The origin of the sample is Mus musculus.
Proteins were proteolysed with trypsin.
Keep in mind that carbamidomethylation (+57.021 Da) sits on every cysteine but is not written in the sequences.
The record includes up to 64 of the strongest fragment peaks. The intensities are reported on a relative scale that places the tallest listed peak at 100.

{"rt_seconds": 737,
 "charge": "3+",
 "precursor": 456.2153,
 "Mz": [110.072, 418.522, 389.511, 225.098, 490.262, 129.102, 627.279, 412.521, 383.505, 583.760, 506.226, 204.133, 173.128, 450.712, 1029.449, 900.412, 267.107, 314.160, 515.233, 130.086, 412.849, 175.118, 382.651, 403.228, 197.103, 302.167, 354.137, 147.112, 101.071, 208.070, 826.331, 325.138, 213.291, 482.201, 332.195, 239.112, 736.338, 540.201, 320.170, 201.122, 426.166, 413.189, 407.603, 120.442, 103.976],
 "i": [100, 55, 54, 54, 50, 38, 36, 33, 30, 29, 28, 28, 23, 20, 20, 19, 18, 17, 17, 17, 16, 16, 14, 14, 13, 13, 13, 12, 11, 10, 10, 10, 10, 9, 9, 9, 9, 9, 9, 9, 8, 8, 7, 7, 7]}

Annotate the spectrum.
{"y1": 147.112, "y2": 204.133, "y3": 332.195, "y4": 403.228, "y5": 490.262, "y6²⁺": 314.160, "y9": 900.412, "y9²⁺": 450.712, "y10": 1029.449, "y10²⁺": 515.233, "y11²⁺": 583.760, "y11³⁺": 389.511, "y12²⁺": 627.279, "y12³⁺": 418.522, "b2": 201.122, "y1-H2O": 129.102, "y1-NH3": 130.086, "y10-H2O²⁺": 506.226, "b3-H2O": 320.170, "a2": 173.128, "int SH-CO": 197.103, "int SH": 225.098, "int HE-CO": 239.112, "int HE": 267.107, "int SHE": 354.137, "immonium Q": 101.071, "immonium H": 110.072}

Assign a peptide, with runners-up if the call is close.
ISHESGEHSAQGK
Est. probability: 99%